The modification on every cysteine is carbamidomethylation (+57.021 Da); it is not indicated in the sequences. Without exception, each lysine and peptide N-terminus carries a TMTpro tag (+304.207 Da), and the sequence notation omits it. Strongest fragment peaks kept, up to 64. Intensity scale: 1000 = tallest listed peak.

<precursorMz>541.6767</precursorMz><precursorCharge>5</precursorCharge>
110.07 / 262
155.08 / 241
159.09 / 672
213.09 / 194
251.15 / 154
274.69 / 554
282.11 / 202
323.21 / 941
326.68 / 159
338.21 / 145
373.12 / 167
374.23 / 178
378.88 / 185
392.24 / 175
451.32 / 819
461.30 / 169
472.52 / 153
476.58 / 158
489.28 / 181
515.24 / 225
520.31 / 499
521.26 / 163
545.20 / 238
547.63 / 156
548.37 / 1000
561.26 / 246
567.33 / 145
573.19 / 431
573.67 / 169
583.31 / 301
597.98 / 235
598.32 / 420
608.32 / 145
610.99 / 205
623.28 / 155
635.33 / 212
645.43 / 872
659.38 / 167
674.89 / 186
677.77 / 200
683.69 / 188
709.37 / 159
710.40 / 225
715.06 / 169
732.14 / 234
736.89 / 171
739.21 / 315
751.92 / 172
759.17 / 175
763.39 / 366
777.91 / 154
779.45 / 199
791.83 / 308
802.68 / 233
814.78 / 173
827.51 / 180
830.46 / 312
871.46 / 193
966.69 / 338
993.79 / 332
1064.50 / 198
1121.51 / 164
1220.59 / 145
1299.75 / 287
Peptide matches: {"SQDQWDGVGPLPDCAEPPK": "secure"}
Mods: only the fixed ones; Formula: C106[13C]14H184N26[15N]4O38S; Monoisotopic mass: 2703.3460 Da; Backbone bonds with an ion: 10 of 18; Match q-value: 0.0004; Neutral mass: 2703.347 Da; Order not shown by the fragments: W5-D6, G9-E16
Assigned peaks: 159.09 is imm W, 274.69 is y2^2, 323.21 is y3^2, 392.24 is b1, 451.32 is y1, 520.31 is b2, 548.37 is y2, 573.19 is int PDCAE, 635.33 is b3, 645.43 is y3, 763.39 is b4, 1064.50 is b6, 1121.51 is b7, 1220.59 is b8

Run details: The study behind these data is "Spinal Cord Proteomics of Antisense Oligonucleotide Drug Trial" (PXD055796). The sample was obtained from Homo sapiens. Conditions of this sample: run type: fraction series; material: spinal cord tissue; extract: high-pH reversed-phase peptide fraction; fraction: 55. Enzyme used for proteolysis: trypsin. Instrument: Orbitrap Astral, HCD.